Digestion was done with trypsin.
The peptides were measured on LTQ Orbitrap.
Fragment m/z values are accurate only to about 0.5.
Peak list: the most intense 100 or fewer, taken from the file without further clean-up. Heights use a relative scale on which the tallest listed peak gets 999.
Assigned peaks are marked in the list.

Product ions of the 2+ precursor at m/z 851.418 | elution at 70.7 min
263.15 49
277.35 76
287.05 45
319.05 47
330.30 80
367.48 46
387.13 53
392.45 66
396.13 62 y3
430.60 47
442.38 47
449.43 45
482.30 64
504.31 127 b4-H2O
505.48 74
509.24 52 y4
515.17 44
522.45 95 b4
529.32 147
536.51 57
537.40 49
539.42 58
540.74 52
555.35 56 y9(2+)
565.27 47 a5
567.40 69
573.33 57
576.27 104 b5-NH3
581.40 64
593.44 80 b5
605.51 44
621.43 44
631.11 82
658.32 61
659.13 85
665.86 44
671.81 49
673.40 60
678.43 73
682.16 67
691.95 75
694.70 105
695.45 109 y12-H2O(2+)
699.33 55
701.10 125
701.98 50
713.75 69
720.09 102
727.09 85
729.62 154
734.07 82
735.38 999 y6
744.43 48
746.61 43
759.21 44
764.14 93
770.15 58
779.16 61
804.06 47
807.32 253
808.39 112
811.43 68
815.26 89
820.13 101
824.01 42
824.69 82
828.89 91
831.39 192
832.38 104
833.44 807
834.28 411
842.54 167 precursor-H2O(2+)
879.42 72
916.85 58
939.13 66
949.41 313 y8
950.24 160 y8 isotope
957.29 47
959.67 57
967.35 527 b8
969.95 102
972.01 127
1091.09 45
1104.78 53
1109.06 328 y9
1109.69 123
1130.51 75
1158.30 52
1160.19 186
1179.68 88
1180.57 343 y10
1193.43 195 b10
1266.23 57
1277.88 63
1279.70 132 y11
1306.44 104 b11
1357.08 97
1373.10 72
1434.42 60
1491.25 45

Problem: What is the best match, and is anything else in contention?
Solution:
  FFQVAC(cam)DVPELQDK(+6) (99%)

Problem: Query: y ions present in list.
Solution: y3, y4, y6, y8, y9, y10 and y11.

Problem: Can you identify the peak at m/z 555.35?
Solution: The ion y9(2+) accounts for m/z 555.35: the last 9 residues (CDVPELQDK), charge 2+.

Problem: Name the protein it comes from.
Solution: Ras GTPase-activating-like protein IQGAP1 (Iqgap1, Q9JKF1), residues 1265 to 1278.

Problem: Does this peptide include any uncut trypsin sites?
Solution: Zero.